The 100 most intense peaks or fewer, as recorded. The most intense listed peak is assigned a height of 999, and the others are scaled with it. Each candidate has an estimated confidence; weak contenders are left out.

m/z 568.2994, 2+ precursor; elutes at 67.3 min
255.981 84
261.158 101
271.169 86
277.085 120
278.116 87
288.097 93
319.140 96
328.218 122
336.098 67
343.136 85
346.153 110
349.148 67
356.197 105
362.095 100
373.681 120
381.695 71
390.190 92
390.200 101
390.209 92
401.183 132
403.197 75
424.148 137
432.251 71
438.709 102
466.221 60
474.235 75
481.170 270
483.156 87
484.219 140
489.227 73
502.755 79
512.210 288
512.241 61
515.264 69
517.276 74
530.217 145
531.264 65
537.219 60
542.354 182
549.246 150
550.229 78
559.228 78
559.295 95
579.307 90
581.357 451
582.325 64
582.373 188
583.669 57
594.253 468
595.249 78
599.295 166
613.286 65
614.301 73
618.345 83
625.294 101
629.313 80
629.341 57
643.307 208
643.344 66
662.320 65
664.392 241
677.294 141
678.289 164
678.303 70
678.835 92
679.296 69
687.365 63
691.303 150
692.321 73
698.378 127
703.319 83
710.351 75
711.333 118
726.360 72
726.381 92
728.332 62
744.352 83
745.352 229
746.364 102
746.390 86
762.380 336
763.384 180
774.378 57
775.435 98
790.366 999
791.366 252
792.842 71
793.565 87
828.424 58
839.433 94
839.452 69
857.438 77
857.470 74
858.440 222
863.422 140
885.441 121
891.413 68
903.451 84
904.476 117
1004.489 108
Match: IFEM(ox)GPVLTL
Estimated confidence: 50%
Close rivals: IFEM(ox)GPVITL 50%
Fragment ions for the first candidate: 790.366 -> b7 | 594.253 -> b5 | 581.357 -> y6-H2O | 762.380 -> a7 | 481.170 -> FEM(ox)G internal | 791.366 -> b7 M+1 | 542.354 -> y5 | 763.384 -> a7 M+1 | 691.303 -> b6 | 424.148 -> FEM(ox) internal | 401.183 -> M(ox)GPV internal | 328.218 -> y3-H2O | 885.441 -> b8-H2O | 1004.489 -> b9 | 261.158 -> b2 | 390.200 -> b3 | 559.295 -> precursor-H2O^2 | 746.390 -> y7 | 903.451 -> b8 | 857.438 -> y8-H2O

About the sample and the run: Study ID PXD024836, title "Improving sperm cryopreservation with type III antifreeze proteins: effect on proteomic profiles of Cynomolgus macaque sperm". Recorded for this sample: organism: Macaca fascicularis; material: sperm. Proteolytic enzyme: trypsin. Recorded on timsTOF Pro.